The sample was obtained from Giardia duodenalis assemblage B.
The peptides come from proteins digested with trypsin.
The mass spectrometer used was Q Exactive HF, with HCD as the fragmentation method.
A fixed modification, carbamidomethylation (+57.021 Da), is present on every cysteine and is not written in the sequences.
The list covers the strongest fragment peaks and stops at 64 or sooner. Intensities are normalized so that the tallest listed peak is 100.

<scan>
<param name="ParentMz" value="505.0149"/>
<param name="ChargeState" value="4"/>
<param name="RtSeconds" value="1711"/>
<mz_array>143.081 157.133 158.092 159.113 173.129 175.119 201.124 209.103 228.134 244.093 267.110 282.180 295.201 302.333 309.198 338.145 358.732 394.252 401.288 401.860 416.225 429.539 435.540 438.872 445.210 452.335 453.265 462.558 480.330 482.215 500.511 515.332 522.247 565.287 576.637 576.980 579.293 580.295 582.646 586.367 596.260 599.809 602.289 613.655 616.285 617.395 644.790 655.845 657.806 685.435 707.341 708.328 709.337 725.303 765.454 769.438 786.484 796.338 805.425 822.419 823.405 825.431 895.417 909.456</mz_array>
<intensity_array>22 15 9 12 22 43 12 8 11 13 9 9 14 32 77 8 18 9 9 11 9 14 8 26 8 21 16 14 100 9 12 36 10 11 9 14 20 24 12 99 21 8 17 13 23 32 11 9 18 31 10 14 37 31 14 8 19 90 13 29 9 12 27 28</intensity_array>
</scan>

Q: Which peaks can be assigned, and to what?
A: 175.119 -> y1 +R, 401.288 -> y3 +LI, 515.332 -> y4 +N, 586.367 -> y5 +A, 685.435 -> y6 +V, 786.484 -> y7 +T, 582.646 -> y15+++, 143.081 -> b2 +AA, 707.341 -> b7, 616.285 -> b11++, 158.092 -> y1-NH3, 453.265 -> y8-H2O++, 657.806 -> b12-H2O++, 500.511 -> precursor-H2O++++, 338.145 -> internal AEH

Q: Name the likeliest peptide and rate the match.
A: AAEHANLHSYHTVANLIR
Confidence in the match: very high

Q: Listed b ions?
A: b2, b7 and b11.